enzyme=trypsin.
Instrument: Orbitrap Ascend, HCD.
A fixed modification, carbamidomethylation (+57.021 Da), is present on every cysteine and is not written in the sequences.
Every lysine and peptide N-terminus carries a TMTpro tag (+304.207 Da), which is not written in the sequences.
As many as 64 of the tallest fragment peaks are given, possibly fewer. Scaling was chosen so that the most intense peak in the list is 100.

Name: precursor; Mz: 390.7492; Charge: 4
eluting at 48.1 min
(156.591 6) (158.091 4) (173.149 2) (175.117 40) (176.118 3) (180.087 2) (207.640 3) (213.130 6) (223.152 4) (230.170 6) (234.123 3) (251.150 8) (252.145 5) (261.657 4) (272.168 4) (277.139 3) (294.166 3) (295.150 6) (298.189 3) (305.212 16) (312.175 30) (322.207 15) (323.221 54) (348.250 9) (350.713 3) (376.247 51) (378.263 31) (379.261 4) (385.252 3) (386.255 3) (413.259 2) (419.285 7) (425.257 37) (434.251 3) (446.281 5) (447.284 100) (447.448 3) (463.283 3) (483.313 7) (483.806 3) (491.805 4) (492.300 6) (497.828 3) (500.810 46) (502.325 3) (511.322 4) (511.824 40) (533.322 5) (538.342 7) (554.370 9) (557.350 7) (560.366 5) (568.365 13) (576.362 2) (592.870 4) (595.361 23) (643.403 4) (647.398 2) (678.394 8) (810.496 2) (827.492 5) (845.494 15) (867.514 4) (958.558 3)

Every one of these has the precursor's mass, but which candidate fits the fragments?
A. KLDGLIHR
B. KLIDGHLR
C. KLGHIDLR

Candidate A.

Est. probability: 0.95
Assigned peaks:
156.591	y2(2+)
158.091	y1-NH3
175.117	y1
176.118	y1 13C
213.130	y3(2+)
294.166	y2-H2O
295.150	y2-NH3
305.212	tag ion
312.175	y2
425.257	y3
483.313	b3(2+)
511.824	b4(2+)
538.342	y4
568.365	b5(2+)
595.361	y5